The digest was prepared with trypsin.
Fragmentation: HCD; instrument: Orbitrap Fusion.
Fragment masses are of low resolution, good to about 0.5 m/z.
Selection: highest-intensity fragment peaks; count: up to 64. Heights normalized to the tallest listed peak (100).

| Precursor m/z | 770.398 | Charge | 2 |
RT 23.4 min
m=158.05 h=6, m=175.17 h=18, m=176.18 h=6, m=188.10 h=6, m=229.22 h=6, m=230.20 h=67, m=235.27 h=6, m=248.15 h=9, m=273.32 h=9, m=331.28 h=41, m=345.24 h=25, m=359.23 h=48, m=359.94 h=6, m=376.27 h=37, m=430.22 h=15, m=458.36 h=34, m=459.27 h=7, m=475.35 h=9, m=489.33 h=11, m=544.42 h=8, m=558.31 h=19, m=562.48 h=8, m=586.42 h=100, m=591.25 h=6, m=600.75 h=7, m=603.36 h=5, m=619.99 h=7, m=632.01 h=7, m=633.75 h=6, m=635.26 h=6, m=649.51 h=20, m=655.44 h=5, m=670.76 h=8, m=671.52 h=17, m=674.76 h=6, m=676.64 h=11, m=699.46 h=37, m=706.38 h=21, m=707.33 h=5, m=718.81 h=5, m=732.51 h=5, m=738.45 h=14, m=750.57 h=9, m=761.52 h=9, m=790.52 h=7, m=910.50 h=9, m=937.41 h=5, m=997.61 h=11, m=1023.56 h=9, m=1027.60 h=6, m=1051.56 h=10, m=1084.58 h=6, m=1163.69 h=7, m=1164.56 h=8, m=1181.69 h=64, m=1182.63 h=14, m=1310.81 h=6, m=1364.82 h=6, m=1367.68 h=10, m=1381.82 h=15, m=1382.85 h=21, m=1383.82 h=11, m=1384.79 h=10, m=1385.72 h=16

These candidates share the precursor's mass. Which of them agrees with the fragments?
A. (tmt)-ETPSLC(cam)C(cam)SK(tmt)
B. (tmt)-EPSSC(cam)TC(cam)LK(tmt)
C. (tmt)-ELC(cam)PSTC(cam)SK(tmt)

Answer: B

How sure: 99%
Marked peaks: 331.28 a1 | 359.23 b1 | 376.27 y1 | 489.33 y2 | 649.51 y3 | 732.51 y4-H2O | 750.57 y4 | 761.52 precursor-H2O^2 | 790.52 b5 | 910.50 y5 | 997.61 y6 | 1023.56 a7 | 1051.56 b7 | 1084.58 y7 | 1163.69 y8-H2O | 1164.56 b8 | 1181.69 y8 | 1182.63 y8 M+1